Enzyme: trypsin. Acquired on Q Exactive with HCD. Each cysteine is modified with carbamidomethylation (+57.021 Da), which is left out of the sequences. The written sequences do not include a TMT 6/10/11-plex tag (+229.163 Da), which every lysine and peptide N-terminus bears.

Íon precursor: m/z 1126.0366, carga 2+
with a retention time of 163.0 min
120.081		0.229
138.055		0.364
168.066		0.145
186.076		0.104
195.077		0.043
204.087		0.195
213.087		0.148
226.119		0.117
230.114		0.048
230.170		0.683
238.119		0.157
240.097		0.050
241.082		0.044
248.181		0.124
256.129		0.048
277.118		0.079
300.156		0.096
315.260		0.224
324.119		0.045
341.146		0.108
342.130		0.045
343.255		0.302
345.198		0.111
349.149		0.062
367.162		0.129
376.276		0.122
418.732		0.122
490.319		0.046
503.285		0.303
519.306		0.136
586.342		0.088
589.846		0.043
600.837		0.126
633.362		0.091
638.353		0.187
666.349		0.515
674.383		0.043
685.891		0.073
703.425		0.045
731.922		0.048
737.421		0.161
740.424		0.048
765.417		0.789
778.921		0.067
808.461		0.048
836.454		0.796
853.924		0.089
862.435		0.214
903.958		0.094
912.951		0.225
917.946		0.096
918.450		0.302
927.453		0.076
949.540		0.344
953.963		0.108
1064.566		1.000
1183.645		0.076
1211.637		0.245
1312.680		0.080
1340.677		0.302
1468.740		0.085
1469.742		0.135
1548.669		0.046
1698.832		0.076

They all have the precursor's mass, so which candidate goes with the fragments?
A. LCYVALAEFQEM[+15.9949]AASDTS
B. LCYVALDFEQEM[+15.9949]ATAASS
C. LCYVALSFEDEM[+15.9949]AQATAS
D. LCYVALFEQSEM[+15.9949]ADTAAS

Chosen: B (LCYVALDFEQEM[+15.9949]ATAASS). How many b and y ions match? 6 for A, 10 for B, 8 for C and 6 for D.

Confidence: 90%
Annotated peaks:
1064.566	b7
836.454	b5
765.417	b4
230.170	tag ion
666.349	b3
949.540	b6
503.285	b2
343.255	b1
1340.677	b9
1211.637	b8
120.081	immonium F
315.260	a1
638.353	a3
737.421	a4
1469.742	b10+i
300.156	int. ALD
1468.740	b10
1312.680	a9
277.118	int. FE
1183.645	a8
808.461	a5
230.114	int. AAS